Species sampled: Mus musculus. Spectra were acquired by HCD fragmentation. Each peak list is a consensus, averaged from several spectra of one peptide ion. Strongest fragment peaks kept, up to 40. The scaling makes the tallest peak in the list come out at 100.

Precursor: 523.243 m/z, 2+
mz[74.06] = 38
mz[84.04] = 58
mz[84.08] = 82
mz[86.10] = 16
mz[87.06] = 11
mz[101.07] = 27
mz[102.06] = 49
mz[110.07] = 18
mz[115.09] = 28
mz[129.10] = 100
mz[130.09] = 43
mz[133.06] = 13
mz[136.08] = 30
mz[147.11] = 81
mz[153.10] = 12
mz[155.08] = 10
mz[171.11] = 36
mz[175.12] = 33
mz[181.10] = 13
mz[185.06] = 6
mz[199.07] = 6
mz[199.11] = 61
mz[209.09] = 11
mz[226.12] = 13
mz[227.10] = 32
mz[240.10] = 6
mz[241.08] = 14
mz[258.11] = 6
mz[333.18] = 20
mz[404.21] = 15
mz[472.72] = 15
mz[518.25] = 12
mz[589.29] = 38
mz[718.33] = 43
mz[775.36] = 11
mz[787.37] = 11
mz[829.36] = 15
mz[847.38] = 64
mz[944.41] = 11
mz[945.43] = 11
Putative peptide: TPEEANAGEK (99%)
Elemental formula: C42H68N12O19
Calculated mass: 1044.4724 Da
Protein match: CapZ-interacting protein (Rcsd1, Q3UZA1)
Protein positions: 256-265
Protein's organism: Mus musculus
Matched peaks:
mz[74.06] = 38 = a1
mz[84.04] = 58 = imm. E-H2O
mz[84.08] = 82 = imm. K-NH3
mz[86.10] = 16 = unassigned
mz[87.06] = 11 = imm. N
mz[101.07] = 27 = unassigned
mz[102.06] = 49 = imm. E
mz[110.07] = 18 = unassigned
mz[115.09] = 28 = unassigned
mz[129.10] = 100 = y1-H2O
mz[130.09] = 43 = y1-NH3
mz[133.06] = 13 = unassigned
mz[136.08] = 30 = unassigned
mz[147.11] = 81 = y1
mz[153.10] = 12 = unassigned
mz[155.08] = 10 = unassigned
mz[171.11] = 36 = a2
mz[175.12] = 33 = unassigned
mz[181.10] = 13 = b2-H2O
mz[185.06] = 6 = unassigned
mz[199.07] = 6 = unassigned
mz[199.11] = 61 = b2
mz[209.09] = 11 = PE-H2O internal
mz[226.12] = 13 = unassigned
mz[227.10] = 32 = PE internal
mz[240.10] = 6 = AGE-H2O internal
mz[241.08] = 14 = unassigned
mz[258.11] = 6 = AGE internal
mz[333.18] = 20 = y3
mz[404.21] = 15 = y4
mz[472.72] = 15 = y9++
mz[518.25] = 12 = y5
mz[589.29] = 38 = y6
mz[718.33] = 43 = y7
mz[775.36] = 11 = unassigned
mz[787.37] = 11 = unassigned
mz[829.36] = 15 = y8-H2O
mz[847.38] = 64 = y8
mz[944.41] = 11 = unassigned
mz[945.43] = 11 = unassigned